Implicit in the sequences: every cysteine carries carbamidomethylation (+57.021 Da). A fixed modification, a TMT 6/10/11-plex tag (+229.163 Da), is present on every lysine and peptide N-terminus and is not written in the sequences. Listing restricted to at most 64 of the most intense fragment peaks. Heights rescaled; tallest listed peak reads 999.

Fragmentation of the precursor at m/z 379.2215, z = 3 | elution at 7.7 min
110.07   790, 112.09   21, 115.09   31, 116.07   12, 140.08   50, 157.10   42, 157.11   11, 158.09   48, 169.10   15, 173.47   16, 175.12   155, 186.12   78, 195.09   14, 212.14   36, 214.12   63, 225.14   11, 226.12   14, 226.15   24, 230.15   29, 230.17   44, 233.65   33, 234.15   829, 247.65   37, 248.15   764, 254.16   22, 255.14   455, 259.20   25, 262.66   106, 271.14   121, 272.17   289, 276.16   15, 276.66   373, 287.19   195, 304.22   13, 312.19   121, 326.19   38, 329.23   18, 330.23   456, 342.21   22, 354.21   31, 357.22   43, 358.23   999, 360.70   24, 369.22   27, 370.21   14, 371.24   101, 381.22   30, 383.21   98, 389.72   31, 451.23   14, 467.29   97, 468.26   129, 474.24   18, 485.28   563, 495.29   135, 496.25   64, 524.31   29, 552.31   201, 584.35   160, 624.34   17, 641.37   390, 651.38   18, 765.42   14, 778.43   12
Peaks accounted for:
* 110.07 = H immonium
* 112.09 = R-NH3 immonium
* 157.10 = int GV
* 157.11 = y1-H2O
* 158.09 = y1-NH3
* 175.12 = y1
* 186.12 = y3++
* 195.09 = int HG
* 214.12 = int VN
* 230.17 = whole tag
* 248.15 = b3++
* 254.16 = y2-H2O
* 255.14 = y2-NH3
* 259.20 = a1
* 271.14 = int GVN
* 272.17 = y2
* 276.66 = b4++
* 287.19 = b1
* 326.19 = b5++
* 330.23 = a2
* 354.21 = y3-NH3
* 358.23 = b2
* 370.21 = int GVNV
* 371.24 = y3
* 383.21 = b6++
* 389.72 = y7++
* 467.29 = a3
* 468.26 = y4-NH3
* 485.28 = y4
* 495.29 = b3
* 524.31 = a4
* 552.31 = b4
* 584.35 = y5
* 624.34 = y6-NH3
* 641.37 = y6
* 651.38 = b5
* 765.42 = b6
* 778.43 = y7
Interpretation: GAHGVNVPR
Est. probability: 0.99
Mods: only the fixed ones
Chemical formula: C46[13C]4H83N16[15N]O13
Calculated mass: 1134.6461 Da
Precursor error: -3.0 ppm
Protein: UTP--glucose-1-phosphate uridylyltransferase (CTHT_0053750, G0SBJ0)
Protein's organism: Chaetomium thermophilum
Measured neutral mass: 1134.643 Da

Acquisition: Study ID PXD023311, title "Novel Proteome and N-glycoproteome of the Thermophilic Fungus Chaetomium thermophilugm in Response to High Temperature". Sample organism: Thermochaetoides thermophila. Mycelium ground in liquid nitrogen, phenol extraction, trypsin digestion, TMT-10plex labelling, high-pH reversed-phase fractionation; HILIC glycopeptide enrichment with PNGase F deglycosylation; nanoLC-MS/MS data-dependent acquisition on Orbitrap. Sample conditions: strain: CGMCC 3.17990; material: mycelium; medium: CCM medium; time: 3 days growth; temperature: 30, 50 and 55 °C mixed in one TMT set; fraction: 12. Digestion enzyme: trypsin. The instrument was Q Exactive Plus, and the fragmentation method was HCD.